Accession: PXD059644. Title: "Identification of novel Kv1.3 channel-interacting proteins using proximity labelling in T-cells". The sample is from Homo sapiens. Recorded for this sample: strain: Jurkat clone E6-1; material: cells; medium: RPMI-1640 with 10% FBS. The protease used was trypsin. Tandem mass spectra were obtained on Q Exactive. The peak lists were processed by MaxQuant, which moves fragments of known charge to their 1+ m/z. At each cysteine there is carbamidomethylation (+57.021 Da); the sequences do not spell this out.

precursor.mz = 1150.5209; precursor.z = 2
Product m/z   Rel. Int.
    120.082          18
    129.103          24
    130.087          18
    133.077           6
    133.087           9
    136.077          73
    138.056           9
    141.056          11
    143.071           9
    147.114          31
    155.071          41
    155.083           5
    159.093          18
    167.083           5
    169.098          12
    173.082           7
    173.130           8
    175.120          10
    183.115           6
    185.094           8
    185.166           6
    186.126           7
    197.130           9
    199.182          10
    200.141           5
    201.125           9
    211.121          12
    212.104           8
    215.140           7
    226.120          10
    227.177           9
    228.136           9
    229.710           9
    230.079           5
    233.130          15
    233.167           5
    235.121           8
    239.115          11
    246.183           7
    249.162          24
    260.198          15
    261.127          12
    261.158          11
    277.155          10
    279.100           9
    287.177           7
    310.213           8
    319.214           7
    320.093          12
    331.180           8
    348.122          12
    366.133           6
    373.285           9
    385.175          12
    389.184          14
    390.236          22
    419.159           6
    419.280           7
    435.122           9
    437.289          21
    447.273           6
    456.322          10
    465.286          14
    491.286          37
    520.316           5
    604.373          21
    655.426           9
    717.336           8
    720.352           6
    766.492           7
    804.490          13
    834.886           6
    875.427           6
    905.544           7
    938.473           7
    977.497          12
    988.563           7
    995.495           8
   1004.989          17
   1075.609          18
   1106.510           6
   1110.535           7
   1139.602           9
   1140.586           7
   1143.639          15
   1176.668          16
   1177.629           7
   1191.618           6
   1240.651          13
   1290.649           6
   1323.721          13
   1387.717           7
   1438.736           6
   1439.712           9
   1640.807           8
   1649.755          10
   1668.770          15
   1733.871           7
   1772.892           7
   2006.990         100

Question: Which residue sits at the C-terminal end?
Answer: Lysine, symbol K.

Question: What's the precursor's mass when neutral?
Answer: Multiplying (m/z − 1.00728) by 2 gives a neutral mass of 2299.027 Da.

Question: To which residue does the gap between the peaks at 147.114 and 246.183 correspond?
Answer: The observed gap, 99.069, agrees with the residue mass of valine (V), 99.068.

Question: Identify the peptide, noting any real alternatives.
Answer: YLDGM(ox)DSDFTSM(ox)TSLLTGSVK (very high)

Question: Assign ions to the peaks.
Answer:
- 147.114: y1
- 246.183: y2
- 390.236: y4
- 491.286: y5
- 604.373: y6
- 804.490: y8
- 905.544: y9
- 1139.602: y11
- 1240.651: y12
- 1387.717: y13
- 277.155: b2
- 129.103: y1-H2O
- 130.087: y1-NH3
- 1075.609: y11-CH4SO
- 1323.721: y13-CH4SO
- 1640.807: y16-CH4SO
- 249.162: a2
- 320.093: internal DGM(ox)
- 435.122: internal DGM(ox)D
- 120.082: imm F
- 136.077: imm Y

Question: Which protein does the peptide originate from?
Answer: BET1-like protein (BET1L, Q9NYM9), residues 52 to 72.

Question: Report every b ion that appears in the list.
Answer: b2.

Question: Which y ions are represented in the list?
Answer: y1, y2, y4, y5, y6, y8, y9, y11, y12 and y13.

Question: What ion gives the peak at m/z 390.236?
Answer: The peak at m/z 390.236 belongs to y4, i.e. the last 4 residues (GSVK), charge 1+.